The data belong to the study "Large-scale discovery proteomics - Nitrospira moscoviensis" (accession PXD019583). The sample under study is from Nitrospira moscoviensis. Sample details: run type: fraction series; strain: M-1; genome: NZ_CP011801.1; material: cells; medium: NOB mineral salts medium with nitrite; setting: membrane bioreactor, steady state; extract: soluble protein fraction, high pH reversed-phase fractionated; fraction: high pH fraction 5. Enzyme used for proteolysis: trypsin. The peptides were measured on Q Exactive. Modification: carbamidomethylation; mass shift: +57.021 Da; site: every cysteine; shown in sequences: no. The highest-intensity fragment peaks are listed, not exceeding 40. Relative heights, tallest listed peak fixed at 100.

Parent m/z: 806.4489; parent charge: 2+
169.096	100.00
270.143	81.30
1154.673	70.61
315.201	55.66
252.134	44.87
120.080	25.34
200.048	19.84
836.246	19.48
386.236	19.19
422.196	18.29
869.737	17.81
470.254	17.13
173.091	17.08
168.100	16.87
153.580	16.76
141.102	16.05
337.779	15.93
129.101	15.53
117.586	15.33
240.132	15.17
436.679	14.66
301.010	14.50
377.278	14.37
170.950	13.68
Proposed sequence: TSPATPTTAVSVLAPAK 60%
Labelled peaks: 129.101 [y(1)-H2O], 252.134 [int(PAT-H2O)], 270.143 [int(PAT)], 315.201 [y(3)], 386.236 [y(4)], 1154.673 [y(12)]